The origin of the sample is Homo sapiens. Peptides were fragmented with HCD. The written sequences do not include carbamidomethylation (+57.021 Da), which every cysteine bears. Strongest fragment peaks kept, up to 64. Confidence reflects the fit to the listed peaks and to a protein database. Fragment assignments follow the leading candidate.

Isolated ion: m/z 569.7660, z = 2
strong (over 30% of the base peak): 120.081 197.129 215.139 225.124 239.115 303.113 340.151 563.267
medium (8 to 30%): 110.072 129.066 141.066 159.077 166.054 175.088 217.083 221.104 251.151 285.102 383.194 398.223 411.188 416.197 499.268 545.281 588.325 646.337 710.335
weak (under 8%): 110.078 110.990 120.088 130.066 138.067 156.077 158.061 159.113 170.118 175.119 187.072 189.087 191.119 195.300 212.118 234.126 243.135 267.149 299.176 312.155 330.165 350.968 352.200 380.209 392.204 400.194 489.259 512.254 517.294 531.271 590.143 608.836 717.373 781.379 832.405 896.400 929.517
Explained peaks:
  166.054 y1
  303.113 y2
  416.197 y3
  563.267 y4
  710.335 y5
  781.379 y6
  896.400 y7
  243.135 b2
  239.115 y2-CH4SO
  285.102 y2-H2O
  352.200 y3-CH4SO
  499.268 y4-CH4SO
  646.337 y5-CH4SO
  717.373 y6-CH4SO
  832.405 y7-CH4SO
  225.124 b2-H2O
  340.151 b3-H2O
  411.188 b4-H2O
  215.139 a2
  330.165 a3
  159.077 internal DA-CO
  187.072 internal DA
  251.151 internal LH
  398.223 internal FLH
  110.072 imm(H)
  120.081 imm(F)
Possible identities:
  ELDAFFLHM(ox)	0.99
Precursor mass error: +0.8 ppm
Intensity explained: 72%
Species: Homo sapiens
Observed mass: 1137.517 Da